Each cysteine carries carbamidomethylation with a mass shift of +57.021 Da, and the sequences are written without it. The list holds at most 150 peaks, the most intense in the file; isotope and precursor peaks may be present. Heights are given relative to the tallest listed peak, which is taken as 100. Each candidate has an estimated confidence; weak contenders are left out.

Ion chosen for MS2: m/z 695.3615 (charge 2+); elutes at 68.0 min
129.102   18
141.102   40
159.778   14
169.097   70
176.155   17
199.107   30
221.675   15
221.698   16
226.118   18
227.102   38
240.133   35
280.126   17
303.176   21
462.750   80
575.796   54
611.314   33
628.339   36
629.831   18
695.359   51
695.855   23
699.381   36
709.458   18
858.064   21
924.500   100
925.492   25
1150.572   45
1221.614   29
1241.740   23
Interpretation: APAPEPQAPVEQR (0.99)
PTMs: none; Elemental formula: C60H96N18O20; Explained intensity: 79%; Bonds covered: 6 of 12; Protein match: Uncharacterized protein (LOC112295435, A0A7I4BIY4); Position in protein: 156-168; Organism: Physcomitrium patens; Order not fixed by the main ion series: A1-P2, P4-E5, P6-Q7, P9-E11, Q12-R13
Annotation: 303.176 y2; 628.339 y5; 699.381 y6; 924.500 y8; 462.750 y8^2; 1150.572 y10; 575.796 y10^2; 1221.614 y11; 611.314 y11^2; 169.097 b2; 240.133 b3; 141.102 a2; 695.359 prec^2; 199.107 int PE-CO; 226.118 int PQ; 227.102 int PE; 695.855 prec^2 isotope

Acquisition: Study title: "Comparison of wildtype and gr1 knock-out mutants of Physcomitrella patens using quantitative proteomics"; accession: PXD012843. Taxonomy: Physcomitrium patens. The sample: material: protonema; treatment: low light; mixed genotypes: wild type background (plastid roGFP2 sensor line) and gr1 knockout. The peptides result from digestion with trypsin. MS/MS on Q Exactive, fragmentation by HCD.